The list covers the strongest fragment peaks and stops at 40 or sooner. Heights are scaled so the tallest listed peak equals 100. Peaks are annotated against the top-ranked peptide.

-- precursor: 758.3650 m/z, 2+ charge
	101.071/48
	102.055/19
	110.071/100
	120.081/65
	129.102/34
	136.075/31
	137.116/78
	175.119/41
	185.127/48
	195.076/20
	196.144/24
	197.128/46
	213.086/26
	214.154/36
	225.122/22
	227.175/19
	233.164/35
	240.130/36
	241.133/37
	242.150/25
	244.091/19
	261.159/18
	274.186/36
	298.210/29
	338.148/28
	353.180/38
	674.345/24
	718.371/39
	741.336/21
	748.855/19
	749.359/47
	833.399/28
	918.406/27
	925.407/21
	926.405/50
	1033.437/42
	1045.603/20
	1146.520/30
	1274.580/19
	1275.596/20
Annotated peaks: y_1 +R = 175.12, y_5 = 674.35, y_7 +ED = 918.41, y_8 +D = 1033.44, y_9 +L = 1146.52, y_10 +Q = 1274.58, b_2 +QL = 242.15, b_2-NH3 = 225.12, b_3-NH3 = 353.18, a_1 = 101.07, a_2 = 214.15, precursor-H2O(2+) = 749.36, E immonium = 102.06
Proposed peptide: QLQLDEDAE(cam)LER
Probability correct: 35%
Runners-up: QLQLDEDAELE(cam)R (35%); another sequence or form (30%)
Localization is not certain.

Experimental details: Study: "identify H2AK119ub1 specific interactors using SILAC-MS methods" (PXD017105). The sample analysed here came from Homo sapiens. Sample details: strain: HEK293T; material: nuclear extract pull-down; extract: mononucleosome pull-down, in-gel digest; bait: H2AK119ub1 mononucleosome and unmodified H2A mononucleosome mixed. Proteolysis: trypsin. MS2 spectra: HCD, acquired on Q Exactive.